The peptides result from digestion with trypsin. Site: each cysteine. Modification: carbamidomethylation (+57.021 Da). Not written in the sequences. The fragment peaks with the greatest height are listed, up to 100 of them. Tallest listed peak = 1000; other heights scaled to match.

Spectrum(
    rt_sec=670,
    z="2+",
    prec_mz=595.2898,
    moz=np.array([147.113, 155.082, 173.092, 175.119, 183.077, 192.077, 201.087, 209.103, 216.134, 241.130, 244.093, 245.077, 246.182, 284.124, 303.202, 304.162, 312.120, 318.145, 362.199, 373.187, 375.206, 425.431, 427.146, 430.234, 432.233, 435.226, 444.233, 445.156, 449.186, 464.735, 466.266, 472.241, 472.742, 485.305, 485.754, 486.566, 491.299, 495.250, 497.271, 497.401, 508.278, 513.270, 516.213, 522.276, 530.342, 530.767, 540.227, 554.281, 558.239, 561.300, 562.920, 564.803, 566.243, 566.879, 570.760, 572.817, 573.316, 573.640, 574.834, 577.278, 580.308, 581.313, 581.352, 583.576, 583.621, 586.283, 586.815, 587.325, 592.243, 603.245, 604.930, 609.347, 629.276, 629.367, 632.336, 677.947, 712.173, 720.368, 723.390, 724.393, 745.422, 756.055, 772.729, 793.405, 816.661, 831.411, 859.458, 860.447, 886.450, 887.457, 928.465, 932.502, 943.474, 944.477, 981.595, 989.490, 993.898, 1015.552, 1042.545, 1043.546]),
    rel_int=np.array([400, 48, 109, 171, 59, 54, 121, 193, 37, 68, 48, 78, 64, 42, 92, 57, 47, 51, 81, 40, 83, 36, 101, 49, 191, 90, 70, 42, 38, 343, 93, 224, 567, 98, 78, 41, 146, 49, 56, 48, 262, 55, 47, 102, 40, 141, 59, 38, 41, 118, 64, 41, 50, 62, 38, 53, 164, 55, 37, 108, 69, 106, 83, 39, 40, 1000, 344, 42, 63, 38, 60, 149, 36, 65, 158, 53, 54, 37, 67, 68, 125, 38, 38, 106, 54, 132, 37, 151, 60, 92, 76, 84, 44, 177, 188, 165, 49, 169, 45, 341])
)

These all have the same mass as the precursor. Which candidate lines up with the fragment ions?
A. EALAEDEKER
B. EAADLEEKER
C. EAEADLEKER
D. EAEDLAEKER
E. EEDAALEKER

Option D, EAEDLAEKER.

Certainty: 99%
Labelled peaks: 586.283 is parent-18(2+), 175.119 is y1, 989.490 is y8, 632.336 is y5, 860.447 is y7, 530.767 is y9(2+), 745.422 is y6, 201.087 is b2, 561.300 is y4, 173.092 is a2, 427.146 is b4-18, 540.227 is b5-18, 183.077 is b2-18, 304.162 is y2, 495.250 is y8(2+), 312.120 is b3-18, 445.156 is b4, 558.239 is b5, 629.276 is b6